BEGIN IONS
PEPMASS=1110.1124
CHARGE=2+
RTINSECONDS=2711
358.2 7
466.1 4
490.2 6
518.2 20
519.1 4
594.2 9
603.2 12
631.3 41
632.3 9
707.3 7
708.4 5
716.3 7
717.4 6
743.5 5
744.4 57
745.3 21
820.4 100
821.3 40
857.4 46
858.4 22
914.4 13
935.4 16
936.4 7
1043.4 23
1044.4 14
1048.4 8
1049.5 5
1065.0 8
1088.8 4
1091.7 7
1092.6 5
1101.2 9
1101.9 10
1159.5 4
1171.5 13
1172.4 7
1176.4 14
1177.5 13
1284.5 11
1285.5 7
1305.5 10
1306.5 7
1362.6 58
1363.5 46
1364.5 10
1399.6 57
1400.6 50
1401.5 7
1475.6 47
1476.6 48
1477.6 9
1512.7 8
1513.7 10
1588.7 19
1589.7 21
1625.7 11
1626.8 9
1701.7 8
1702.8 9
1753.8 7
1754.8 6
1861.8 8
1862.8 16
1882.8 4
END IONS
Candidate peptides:
1) [TMT6plex]-QC[Carbamidomethyl]LILGEQIDLLQQYR 99%
Modified residues: a TMT 6/10/11-plex tag on the N-terminus and carbamidomethylation on C2
Formula: C95[13C]4H164N25[15N]O29S
Monoisotopic mass: 2218.1983 Da
Precursor mass error: +5.4 ppm
Backbone bonds with an ion: 13 of 15
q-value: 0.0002
Protein match: Structural maintenance of chromosomes flexible hinge domain-containing protein 1 (SMCHD1, A6NHR9)
Residues: 1898-1913
Observed mass: 2218.210 Da
Stretches of unproven order: Q14-R16
Identified fragments: {"820.4": "y6", "1362.6": "y11", "744.4": "b4", "1399.6": "b10", "1400.6": "b10 isotope", "1476.6": "y12 isotope", "1475.6": "y12", "857.4": "b5", "1363.5": "y11 isotope", "631.3": "b3", "821.3": "y6 isotope", "1043.4": "b7", "858.4": "b5 isotope", "1589.7": "y13 isotope", "745.3": "b4 isotope", "518.2": "b2", "1588.7": "y13", "935.4": "y7", "1044.4": "b7 isotope", "1176.4": "y9", "1171.5": "b8", "914.4": "b6", "603.2": "a3", "1284.5": "b9", "1625.7": "b12", "1305.5": "y10", "1101.2": "p-H2O²⁺", "1626.8": "b12 isotope", "1702.8": "y14 isotope", "594.2": "y4", "632.3": "b3 isotope", "1701.7": "y14", "1048.4": "y8", "1861.8": "y15", "1512.7": "b11", "707.3": "y5", "1306.5": "y10 isotope", "1285.5": "b9 isotope", "1172.4": "b8 isotope", "1753.8": "b13", "936.4": "y7 isotope", "716.3": "a4", "358.2": "b1", "1754.8": "b13 isotope", "490.2": "a2", "1049.5": "y8 isotope", "519.1": "b2 isotope", "1159.5": "y9-NH3", "466.1": "y3"}

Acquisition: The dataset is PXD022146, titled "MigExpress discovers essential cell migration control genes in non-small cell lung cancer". In terms of species, the sample is from Homo sapiens. Recorded for this sample: material: cultured cells (cell lysate); medium: RPMI with 10% FBS. Digested with trypsin. Instrument and fragmentation method: Orbitrap Fusion Lumos, CID. Fragment masses are of low resolution, good to about 0.5 m/z.